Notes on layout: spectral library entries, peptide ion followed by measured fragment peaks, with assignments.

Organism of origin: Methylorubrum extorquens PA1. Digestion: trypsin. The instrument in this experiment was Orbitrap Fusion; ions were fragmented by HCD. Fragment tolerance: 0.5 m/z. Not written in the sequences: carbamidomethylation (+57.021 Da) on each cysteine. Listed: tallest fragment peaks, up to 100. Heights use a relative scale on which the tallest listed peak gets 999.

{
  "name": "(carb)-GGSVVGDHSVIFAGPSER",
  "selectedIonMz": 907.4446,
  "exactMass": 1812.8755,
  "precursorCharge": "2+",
  "mzs": [175.16, 226.08, 227.11, 245.08, 246.20, 301.11, 326.10, 327.11, 344.10, 361.57, 382.22, 409.27, 427.18, 443.24, 460.28, 488.32, 534.55, 535.94, 545.31, 546.21, 577.43, 591.10, 600.48, 603.90, 616.28, 617.33, 681.57, 686.56, 695.51, 701.44, 709.51, 719.27, 724.38, 727.05, 728.15, 728.86, 735.97, 744.75, 750.49, 752.37, 754.95, 756.18, 759.52, 760.57, 761.42, 763.44, 764.53, 771.50, 778.45, 785.65, 793.47, 794.52, 796.49, 802.26, 803.65, 811.15, 815.55, 825.76, 828.83, 831.65, 834.93, 839.59, 842.31, 845.79, 847.61, 849.61, 855.23, 857.61, 867.80, 874.79, 875.69, 876.68, 877.50, 880.60, 886.16, 887.00, 889.76, 892.84, 895.48, 898.31, 899.13, 901.38, 903.99, 926.50, 938.61, 975.60, 1034.62, 1051.59, 1062.59, 1063.62, 1198.68, 1199.70, 1200.67, 1228.82, 1269.67, 1314.73, 1371.74, 1372.81, 1470.79, 1471.80],
  "intensities": [80, 44, 113, 51, 34, 41, 216, 52, 174, 41, 34, 35, 38, 47, 35, 71, 55, 37, 158, 55, 38, 55, 148, 105, 126, 44, 40, 98, 33, 50, 58, 48, 42, 60, 48, 52, 195, 32, 51, 72, 34, 34, 54, 34, 44, 237, 85, 48, 51, 76, 47, 38, 59, 48, 37, 45, 82, 36, 58, 46, 35, 76, 38, 42, 78, 34, 85, 35, 56, 40, 39, 286, 182, 38, 999, 54, 99, 33, 54, 237, 490, 44, 45, 35, 48, 163, 53, 106, 206, 40, 46, 122, 58, 39, 48, 57, 315, 90, 95, 39],
  "assignment": ["y1", "", "b3-H2O", "b3", "", "", "b4-H2O", "", "b4", "", "", "", "", "b5", "", "y4", "", "", "y5", "y5 13C", "", "", "y11++", "", "y6", "y6 13C", "", "y13++", "", "", "", "", "a8", "", "", "", "y14++", "", "", "b8", "", "", "", "", "", "y7", "y7 13C", "", "", "", "", "", "", "", "", "", "", "", "", "", "", "", "", "", "", "", "", "", "", "", "", "y8", "y8 13C", "", "", "", "", "", "", "prec-H2O++", "", "", "", "", "b10", "y9", "", "b11", "y10", "y10 13C", "b12", "y11", "y11 13C", "", "b13", "y12", "y13", "y13 13C", "y14", "y14 13C"]
}
Posterior probability: 85%

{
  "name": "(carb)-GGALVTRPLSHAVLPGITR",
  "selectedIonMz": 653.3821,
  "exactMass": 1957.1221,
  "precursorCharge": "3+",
  "mzs": [120.18, 129.19, 130.21, 136.19, 143.13, 147.15, 157.20, 158.13, 171.13, 175.13, 185.10, 214.08, 216.05, 228.20, 229.14, 258.20, 280.76, 284.08, 314.17, 314.98, 315.96, 341.19, 342.20, 345.00, 385.16, 400.04, 405.22, 417.53, 428.10, 482.17, 484.27, 485.07, 499.30, 502.34, 509.36, 528.71, 543.29, 544.24, 557.86, 559.23, 560.30, 563.90, 566.87, 567.68, 587.46, 588.64, 592.11, 597.57, 600.42, 602.38, 603.32, 630.72, 633.64, 637.08, 639.09, 647.44, 648.28, 650.51, 656.52, 666.25, 686.70, 699.57, 708.39, 709.29, 713.20, 720.76, 731.40, 735.41, 742.65, 748.25, 755.54, 756.49, 759.60, 770.60, 776.75, 790.48, 793.65, 794.64, 800.27, 807.54, 808.65, 809.49, 826.56, 828.03, 834.76, 835.36, 865.74, 866.73, 878.56, 879.60, 883.33, 895.30, 914.61, 929.95, 942.68, 975.70, 991.58, 995.70, 996.55, 1109.84],
  "intensities": [257, 213, 131, 148, 196, 166, 319, 208, 208, 198, 261, 154, 211, 162, 539, 183, 184, 138, 151, 753, 156, 209, 319, 163, 176, 145, 193, 130, 664, 238, 136, 167, 436, 278, 194, 190, 722, 183, 187, 510, 138, 130, 511, 149, 291, 142, 171, 160, 250, 812, 206, 265, 212, 267, 279, 197, 143, 163, 523, 294, 185, 156, 226, 201, 155, 143, 144, 156, 211, 150, 708, 229, 914, 220, 161, 154, 255, 136, 202, 986, 999, 503, 423, 149, 139, 136, 594, 156, 323, 132, 136, 180, 164, 252, 221, 337, 363, 307, 289, 134],
  "assignment": ["", "", "", "", "", "", "y1-H2O", "", "", "y1", "", "", "", "", "b3", "y2-H2O", "", "", "", "", "", "", "b4", "", "", "", "", "", "", "", "", "", "", "", "", "", "y5", "y5 13C", "", "", "", "", "b11++", "", "", "", "", "", "", "b12++", "", "", "", "", "", "", "", "", "y6", "", "", "", "", "", "", "", "", "", "", "", "y7", "y7 13C", "y14++", "", "", "", "", "", "", "", "", "", "y8", "", "", "", "y16++", "", "", "", "", "", "", "", "", "", "", "b10", "", ""]
}
Posterior probability: 85%